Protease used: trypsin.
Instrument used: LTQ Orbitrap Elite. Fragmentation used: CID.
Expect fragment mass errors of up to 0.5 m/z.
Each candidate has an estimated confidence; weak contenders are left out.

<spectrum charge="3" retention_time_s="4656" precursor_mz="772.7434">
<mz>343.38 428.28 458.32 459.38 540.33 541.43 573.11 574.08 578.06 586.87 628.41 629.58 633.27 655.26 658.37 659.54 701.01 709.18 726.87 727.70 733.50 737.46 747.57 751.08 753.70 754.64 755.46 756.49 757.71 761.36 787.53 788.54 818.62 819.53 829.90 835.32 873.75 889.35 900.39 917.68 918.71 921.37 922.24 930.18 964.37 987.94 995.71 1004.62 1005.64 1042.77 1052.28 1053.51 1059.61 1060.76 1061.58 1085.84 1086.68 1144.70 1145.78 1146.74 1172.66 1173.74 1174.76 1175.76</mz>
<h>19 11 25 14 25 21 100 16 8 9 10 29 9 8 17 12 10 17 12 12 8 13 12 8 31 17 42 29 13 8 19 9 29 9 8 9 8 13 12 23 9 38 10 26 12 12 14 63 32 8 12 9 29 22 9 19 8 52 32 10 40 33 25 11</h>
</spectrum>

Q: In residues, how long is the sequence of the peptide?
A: Peptide length = 21 residues.

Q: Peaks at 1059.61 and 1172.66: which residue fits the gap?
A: The step is 113.05; leucine or isoleucine (L/I) has residue mass 113.08 and matches it.

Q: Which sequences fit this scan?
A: NVLNVDM[Oxidation]SGILPFLESIDPVK
P(correct): 99%

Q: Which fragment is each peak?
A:
y3: 343.38
y4: 458.32
y6: 658.37
y7: 787.53
y10: 1144.70
y10^2: 573.11
y11^2: 629.58
y18^2: 995.71
y19^2: 1052.28
b5: 540.33
b10: 1059.61
b11: 1172.66
b11^2: 586.87
b13^2: 709.18
b15^2: 829.90
b16^2: 873.75
b20^2: 1085.84
b17-18^2: 921.37
y16^2 or b8: 889.35
y7 iso1: 788.54
b10 iso1: 1060.76
y10 iso1: 1145.78
b11 iso1: 1173.74

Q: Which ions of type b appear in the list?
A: b5, b10, b11, b13, b15, b16 and b20.